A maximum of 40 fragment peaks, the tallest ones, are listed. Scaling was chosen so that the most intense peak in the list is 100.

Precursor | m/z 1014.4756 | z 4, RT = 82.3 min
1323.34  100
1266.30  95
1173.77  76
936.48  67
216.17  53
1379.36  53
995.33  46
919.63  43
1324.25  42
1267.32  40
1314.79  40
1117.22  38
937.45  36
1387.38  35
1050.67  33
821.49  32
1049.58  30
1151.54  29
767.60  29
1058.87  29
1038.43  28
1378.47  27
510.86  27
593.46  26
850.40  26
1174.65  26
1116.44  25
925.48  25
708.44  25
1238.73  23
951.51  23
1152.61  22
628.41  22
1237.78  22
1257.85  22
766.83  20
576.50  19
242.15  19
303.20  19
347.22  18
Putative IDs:
#1 SQSSYESVTSIIQNGQNDQGDRQPEEQLDLDFVEAK [highly likely]
Formula: C169H264N48O68 | Intensity explained: 61% | Backbone bonds with an ion: 16 of 35 | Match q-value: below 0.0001 | Species: Mus musculus
Fragment annotation:
216.17: b2
303.20: b3
347.22: y3
593.46: y5
708.44: y6
766.83: y13^2+
821.49: y7
850.40: b8-18
925.48: y24^3+
936.48: y8
937.45: y8 M+1
951.51: b9-18
1038.43: b10-18
1049.58: y9
1058.87: y18^2+
1116.44: y19^2+
1151.54: b11-18
1152.61: b11-18 M+1
1173.77: y20^2+
1237.78: y21^2+
1266.30: y22^2+
1323.34: y23^2+
1387.38: y24^2+

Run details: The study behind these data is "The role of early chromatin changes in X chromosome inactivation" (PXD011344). The analysed material came from Mus musculus. The study examines the order of chromatin and transcription changes during X chromosome loss of activity, induced by doxycycline-driven Xist expression in female mouse embryonic stem cells. To find HDAC3 interaction partners, anti-FLAG immunoprecipitations from endogenously 3xFLAG-tagged HDAC3 cells were compared with untagged parental cells by label-free mass spectrometry, in five replicates each. Recorded for this sample: strain: TX1072 female embryonic stem cell line or derived clone; material: embryonic stem cell nuclear extract; extract: anti-FLAG immunoprecipitation, on-bead digest. The protein sample was treated with trypsin for digestion. The peptide ions were fragmented by HCD; the mass spectrometer was Orbitrap Fusion. Fragment masses are of low resolution, good to about 0.5 m/z.